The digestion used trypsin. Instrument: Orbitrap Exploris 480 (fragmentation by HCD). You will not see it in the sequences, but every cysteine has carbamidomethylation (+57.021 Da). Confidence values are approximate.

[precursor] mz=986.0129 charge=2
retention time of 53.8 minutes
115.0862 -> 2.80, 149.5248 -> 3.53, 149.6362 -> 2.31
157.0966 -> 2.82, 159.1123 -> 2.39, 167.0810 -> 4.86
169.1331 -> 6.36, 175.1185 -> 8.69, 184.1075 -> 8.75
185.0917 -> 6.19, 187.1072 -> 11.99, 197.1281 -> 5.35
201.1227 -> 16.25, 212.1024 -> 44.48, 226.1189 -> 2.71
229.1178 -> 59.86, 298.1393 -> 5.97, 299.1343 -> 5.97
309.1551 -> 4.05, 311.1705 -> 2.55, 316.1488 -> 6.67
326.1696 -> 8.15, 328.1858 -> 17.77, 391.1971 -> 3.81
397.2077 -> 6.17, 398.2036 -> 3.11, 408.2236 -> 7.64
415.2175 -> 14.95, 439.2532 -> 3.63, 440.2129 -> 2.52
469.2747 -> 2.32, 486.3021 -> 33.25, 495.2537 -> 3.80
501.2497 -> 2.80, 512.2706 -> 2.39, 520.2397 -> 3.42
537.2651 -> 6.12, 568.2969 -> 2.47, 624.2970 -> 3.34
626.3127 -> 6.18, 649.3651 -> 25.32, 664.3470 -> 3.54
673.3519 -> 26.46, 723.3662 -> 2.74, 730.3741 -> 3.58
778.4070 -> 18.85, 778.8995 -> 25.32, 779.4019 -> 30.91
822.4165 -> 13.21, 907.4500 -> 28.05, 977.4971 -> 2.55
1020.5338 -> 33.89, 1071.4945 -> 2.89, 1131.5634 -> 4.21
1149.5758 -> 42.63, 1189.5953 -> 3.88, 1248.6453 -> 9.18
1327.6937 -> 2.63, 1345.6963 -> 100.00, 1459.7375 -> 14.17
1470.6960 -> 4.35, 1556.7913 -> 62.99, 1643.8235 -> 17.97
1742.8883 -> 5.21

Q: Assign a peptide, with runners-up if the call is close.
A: VEVSPNPVELEEYPTIR
Estimated probability: 90%

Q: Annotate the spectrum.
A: 157.0966 [internal SP-CO], 159.1123 [internal VS-CO], 167.0810 [internal SP-H2O], 169.1331 [internal PV-CO], 175.1185 [y1], 184.1075 [internal PN-CO], 185.0917 [internal SP], 187.1072 [internal VS], 197.1281 [internal PV], 201.1227 [a2], 212.1024 [internal PN], 229.1178 [b2], 298.1393 [internal EVS-H2O], 299.1343 [internal SPN], 309.1551 [internal PNP], 311.1705 [internal NPV], 316.1488 [internal EVS], 326.1696 [internal PVE], 328.1858 [b3], 397.2077 [b4-H2O], 398.2036 [internal VSPN], 408.2236 [internal PNPV], 415.2175 [b4], 439.2532 [internal PVEL], 440.2129 [internal NPVE], 469.2747 [y4-NH3], 486.3021 [y4], 512.2706 [b5], 537.2651 [internal PNPVE], 568.2969 [internal PVELE], 626.3127 [b6], 649.3651 [y5], 664.3470 [y11-H2O²⁺], 673.3519 [y11²⁺], 723.3662 [b7], 730.3741 [y12²⁺], 778.4070 [y6], 778.8995 [y13²⁺], 779.4019 [y13²⁺ 13C], 822.4165 [y14²⁺], 907.4500 [y7], 977.4971 [precursor-NH3²⁺], 1020.5338 [y8], 1131.5634 [y9-H2O], 1149.5758 [y9], 1248.6453 [y10], 1327.6937 [y11-H2O], 1345.6963 [y11], 1459.7375 [y12], 1556.7913 [y13], 1643.8235 [y14], 1742.8883 [y15]

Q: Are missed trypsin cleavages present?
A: No missed cleavages.

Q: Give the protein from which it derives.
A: MD-2-related lipid-recognition domain-containing protein (HID58_026145, A0ABQ8CN28, Brassica napus), residues 152 to 168 (other genes whose proteins hold it: 3).